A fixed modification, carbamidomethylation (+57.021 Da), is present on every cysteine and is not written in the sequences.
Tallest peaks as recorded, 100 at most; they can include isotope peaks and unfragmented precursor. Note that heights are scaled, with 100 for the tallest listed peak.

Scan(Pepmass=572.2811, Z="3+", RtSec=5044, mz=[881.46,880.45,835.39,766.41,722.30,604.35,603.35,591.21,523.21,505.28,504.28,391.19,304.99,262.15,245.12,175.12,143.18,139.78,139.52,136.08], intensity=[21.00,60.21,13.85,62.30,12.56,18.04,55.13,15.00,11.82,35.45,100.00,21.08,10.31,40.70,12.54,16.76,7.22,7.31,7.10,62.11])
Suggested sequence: YDGGSEIINYVLESR [secure]
PTMs: none
Formula: C75H115N19O27
Precursor mass error: +0.3 ppm
Matched intensity: 93%
Backbone bonds with an ion: 8 of 14
Source protein: Titin (Ttn, A2ASS6)
Location: 18531-18545
Observed mass: 1713.821 Da
Matched peaks: 175.12 is y1 | 262.15 is y2 | 391.19 is y3 | 504.28 is y4 | 603.35 is y5 | 766.41 is y6 | 880.45 is y7 | 722.30 is b7 | 835.39 is b8 | 245.12 is y2-NH3 | 591.21 is b6-H2O | 136.08 is immonium Y | 505.28 is y4 13C | 604.35 is y5 13C | 881.46 is y7 13C

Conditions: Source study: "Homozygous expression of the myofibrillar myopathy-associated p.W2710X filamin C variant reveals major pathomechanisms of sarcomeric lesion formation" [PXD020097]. Biological source: Mus musculus. Experimental condition: material: soleus muscle fiber sarcoplasm, laser-microdissected; extract: tryptic digest. Proteolysis: trypsin. Instrument | Q Exactive.